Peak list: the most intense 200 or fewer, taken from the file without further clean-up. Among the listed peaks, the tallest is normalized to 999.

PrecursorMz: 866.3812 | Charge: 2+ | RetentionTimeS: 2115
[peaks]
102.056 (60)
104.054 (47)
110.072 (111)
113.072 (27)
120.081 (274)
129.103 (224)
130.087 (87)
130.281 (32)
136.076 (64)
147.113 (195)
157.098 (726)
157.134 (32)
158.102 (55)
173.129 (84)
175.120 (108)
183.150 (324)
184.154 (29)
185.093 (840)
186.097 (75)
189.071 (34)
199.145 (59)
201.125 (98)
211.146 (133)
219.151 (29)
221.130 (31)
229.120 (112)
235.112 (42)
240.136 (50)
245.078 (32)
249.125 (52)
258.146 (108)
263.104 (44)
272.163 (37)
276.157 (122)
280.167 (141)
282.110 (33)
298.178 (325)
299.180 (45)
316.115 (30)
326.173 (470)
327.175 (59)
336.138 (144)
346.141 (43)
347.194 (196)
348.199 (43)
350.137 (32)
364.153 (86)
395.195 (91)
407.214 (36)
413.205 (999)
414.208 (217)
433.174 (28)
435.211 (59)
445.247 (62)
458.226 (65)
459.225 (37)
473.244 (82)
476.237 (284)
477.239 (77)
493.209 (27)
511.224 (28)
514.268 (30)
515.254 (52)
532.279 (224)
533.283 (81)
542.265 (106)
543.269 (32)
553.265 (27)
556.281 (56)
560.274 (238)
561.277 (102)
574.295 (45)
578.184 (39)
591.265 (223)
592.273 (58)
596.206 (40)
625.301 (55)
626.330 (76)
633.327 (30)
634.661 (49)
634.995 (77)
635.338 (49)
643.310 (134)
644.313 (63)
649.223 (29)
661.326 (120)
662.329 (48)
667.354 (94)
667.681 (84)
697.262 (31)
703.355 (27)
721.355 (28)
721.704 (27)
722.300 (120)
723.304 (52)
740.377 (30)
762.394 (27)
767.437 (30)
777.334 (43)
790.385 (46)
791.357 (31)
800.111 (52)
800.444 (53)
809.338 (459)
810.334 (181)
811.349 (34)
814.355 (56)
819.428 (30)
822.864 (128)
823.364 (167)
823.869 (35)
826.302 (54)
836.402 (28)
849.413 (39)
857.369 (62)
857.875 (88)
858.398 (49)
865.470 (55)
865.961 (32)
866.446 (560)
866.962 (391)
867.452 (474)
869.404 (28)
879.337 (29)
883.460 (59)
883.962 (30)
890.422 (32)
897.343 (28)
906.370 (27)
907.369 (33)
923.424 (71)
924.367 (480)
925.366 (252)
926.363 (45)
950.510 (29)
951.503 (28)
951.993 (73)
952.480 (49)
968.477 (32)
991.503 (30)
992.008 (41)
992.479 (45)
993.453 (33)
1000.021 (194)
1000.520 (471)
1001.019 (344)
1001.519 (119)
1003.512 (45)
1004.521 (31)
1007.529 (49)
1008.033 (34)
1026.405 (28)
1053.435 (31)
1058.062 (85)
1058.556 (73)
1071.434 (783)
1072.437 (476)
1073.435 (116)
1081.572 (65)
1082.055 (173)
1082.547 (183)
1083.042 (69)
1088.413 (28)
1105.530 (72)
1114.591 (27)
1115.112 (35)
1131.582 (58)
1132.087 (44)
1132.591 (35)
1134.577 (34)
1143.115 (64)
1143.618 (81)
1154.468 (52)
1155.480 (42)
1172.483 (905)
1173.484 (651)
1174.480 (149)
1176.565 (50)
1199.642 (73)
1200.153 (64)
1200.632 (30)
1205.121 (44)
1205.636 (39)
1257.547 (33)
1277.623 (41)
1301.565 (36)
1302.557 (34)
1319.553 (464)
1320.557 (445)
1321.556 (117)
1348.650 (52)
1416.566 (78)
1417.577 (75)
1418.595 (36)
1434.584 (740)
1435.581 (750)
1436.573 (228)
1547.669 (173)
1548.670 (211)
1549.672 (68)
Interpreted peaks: 147.113 -> y1, 276.157 -> y2, 347.194 -> y3, 476.237 -> y4, 591.265 -> y5, 722.300 -> y6, 809.338 -> y7, 924.367 -> y8, 1071.434 -> y9, 1172.483 -> y10, 1319.553 -> y11, 1434.584 -> y12, 1547.669 -> y13, 822.864 -> y14++, 185.093 -> b2, 298.178 -> b3, 413.205 -> b4, 560.274 -> b5, 661.326 -> b6, 923.424 -> b8, 129.103 -> y1-H2O, 130.087 -> y1-NH3, 258.146 -> y2-H2O, 458.226 -> y4-H2O, 1154.468 -> y10-H2O, 1416.566 -> y12-H2O, 814.355 -> y14-NH3++, 280.167 -> b3-H2O, 395.195 -> b4-H2O, 542.265 -> b5-H2O, 643.310 -> b6-H2O, 790.385 -> b7-H2O, 157.098 -> a2, 532.279 -> a5, 633.327 -> a6, 857.369 -> parent-H2O++, 183.150 -> internal PI-CO, 201.125 -> internal ID-CO, 211.146 -> internal PI, 221.130 -> internal FT-CO, 229.120 -> internal ID, 245.078 -> internal DE, 249.125 -> internal FT, 263.104 -> internal DF, 316.115 -> internal DEA, 326.173 -> internal PID, 346.141 -> internal DFT-H2O, 350.137 -> internal FDS, 364.153 -> internal DFT, 473.244 -> internal PIDF, 477.239 -> internal IDFT, 511.224 -> internal DFTF, 721.355 -> internal PIDFTF, 102.056 -> imm E, 104.054 -> imm M, 120.081 -> imm F, 158.102 -> a2 M+1, 184.154 -> internal PI-CO M+1, 186.097 -> b2 M+1, 299.180 -> b3 M+1, 327.175 -> internal PID M+1, 348.199 -> y3 M+1, 414.208 -> b4 M+1, 459.225 -> y4-H2O M+1, 533.283 -> a5 M+1, 543.269 -> b5-H2O M+1, 561.277 -> b5 M+1, 592.273 -> y5 M+1, 644.313 -> b6-H2O M+1, 662.329 -> b6 M+1, 723.304 -> y6 M+1, 810.334 -> y7 M+1, 823.364 -> y14++ M+1, 823.869 -> y14++ M+2, 857.875 -> parent-H2O++ M+1, 925.366 -> y8 M+1, 926.363 -> y8 M+2, 1072.437 -> y9 M+1, 1073.435 -> y9 M+2, 1155.480 -> y10-H2O M+1, 1173.484 -> y10 M+1, 1174.480 -> y10 M+2, 1320.557 -> y11 M+1, 1321.556 -> y11 M+2, 1417.577 -> y12-H2O M+1, 1435.581 -> y12 M+1, 1436.573 -> y12 M+2, 1548.670 -> y13 M+1, 1549.672 -> y13 M+2
Possible identities:
1. SPIDFTFDSMDEAEK - almost certain
Formula: C75H110N16O29S
Precursor mass error: +7.7 ppm
Cleavages seen: 14 of 14
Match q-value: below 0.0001
Protein match: Cysteine--tRNA ligase (cysS, Q72BQ5)
Species: Nitratidesulfovibrio vulgaris
Stretches of unproven order: none

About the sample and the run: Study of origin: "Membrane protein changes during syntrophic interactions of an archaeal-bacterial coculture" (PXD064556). The study's record names Nitratidesulfovibrio vulgaris str. Hildenborough and Methanococcus maripaludis S2. Sample details: material: whole cells; medium: CCMA medium, anaerobic, 37 °C; time: stationary phase. Protein digestion was performed with trypsin. Instrument: Orbitrap Exploris 480, HCD.